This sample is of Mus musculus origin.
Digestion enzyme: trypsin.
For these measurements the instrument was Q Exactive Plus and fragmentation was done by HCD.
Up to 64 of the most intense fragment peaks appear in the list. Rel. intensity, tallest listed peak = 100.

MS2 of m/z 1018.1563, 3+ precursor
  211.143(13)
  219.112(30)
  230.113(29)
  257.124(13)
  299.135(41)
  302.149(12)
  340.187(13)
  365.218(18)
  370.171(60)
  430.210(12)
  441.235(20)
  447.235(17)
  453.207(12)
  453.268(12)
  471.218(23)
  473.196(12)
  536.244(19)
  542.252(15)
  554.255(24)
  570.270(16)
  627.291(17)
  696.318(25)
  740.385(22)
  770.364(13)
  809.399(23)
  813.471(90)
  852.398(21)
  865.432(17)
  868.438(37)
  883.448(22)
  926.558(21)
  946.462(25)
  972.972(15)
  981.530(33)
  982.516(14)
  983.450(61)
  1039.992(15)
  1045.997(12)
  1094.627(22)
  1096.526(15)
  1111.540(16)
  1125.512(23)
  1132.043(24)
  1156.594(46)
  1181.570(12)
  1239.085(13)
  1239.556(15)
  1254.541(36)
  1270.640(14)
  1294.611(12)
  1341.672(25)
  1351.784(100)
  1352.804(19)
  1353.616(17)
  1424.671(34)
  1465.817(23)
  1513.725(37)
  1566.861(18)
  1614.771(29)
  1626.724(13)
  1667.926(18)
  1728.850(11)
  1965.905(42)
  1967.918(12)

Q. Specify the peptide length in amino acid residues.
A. It contains 28 residues.

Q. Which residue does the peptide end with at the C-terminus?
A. Lysine, K.

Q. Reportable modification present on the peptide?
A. No modification to report.

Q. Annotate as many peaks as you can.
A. 219.112 -> b2, 302.149 -> b3-H2O, 365.218 -> y3, 430.210 -> b4-H2O, 471.218 -> internal QQDV, 473.196 -> internal TQQD, 696.318 -> y6, 809.399 -> y7, 946.462 -> y8, 1045.997 -> y19++, 1096.526 -> y20++, 1132.043 -> y21++, 1156.594 -> y10, 1181.570 -> y22++, 1239.085 -> y23++, 1270.640 -> y11, 1294.611 -> y24-NH3++, 1341.672 -> y12, 1513.725 -> y14, 1614.771 -> y15

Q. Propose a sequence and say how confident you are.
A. AFTQQDVATFSELTGDANPLHLSEDFAK [0.99]

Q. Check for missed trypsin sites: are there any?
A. Missed sites: 0.

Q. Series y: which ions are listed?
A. y3, y6, y7, y8, y10, y11, y12, y14, y15, y19, y20, y21, y22 and y23.

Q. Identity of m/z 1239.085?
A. The ion y23++ accounts for m/z 1239.085: the last 23 residues (DVATFSELTGDANPLHLSEDFAK), charge 2+.